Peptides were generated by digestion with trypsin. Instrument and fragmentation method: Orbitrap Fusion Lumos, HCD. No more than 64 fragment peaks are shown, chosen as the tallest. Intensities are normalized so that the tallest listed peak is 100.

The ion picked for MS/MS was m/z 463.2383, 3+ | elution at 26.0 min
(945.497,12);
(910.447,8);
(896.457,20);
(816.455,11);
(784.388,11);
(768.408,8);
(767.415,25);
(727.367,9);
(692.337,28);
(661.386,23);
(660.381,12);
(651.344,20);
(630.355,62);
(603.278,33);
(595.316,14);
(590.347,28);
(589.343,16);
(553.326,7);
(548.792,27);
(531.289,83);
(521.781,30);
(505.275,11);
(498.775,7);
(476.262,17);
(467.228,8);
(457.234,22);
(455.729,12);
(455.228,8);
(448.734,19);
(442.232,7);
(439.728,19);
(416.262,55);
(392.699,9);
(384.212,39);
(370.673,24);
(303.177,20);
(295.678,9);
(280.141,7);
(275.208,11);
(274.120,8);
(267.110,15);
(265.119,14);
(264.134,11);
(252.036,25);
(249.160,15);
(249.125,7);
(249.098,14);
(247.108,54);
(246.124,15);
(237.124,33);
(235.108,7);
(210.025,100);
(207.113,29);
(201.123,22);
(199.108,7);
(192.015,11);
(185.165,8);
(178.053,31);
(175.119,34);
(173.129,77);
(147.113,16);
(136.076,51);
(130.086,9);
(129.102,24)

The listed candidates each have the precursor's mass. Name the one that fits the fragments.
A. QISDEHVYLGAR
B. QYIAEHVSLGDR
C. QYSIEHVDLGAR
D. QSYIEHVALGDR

C

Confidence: 0.99
Assignments: 175.12 y1, 303.18 y3, 416.26 y4, 531.29 y5, 630.36 y6, 767.42 y7, 384.21 y7^2, 896.46 y8, 448.73 y8^2, 505.28 y9^2, 548.79 y10^2, 439.73 y8-H2O^2, 274.12 b2-H2O, 603.28 b5-H2O, 370.67 b6-H2O^2, 264.13 a2, 457.23 prec-H2O^3, 467.23 internal SIEH, 136.08 Imm-Y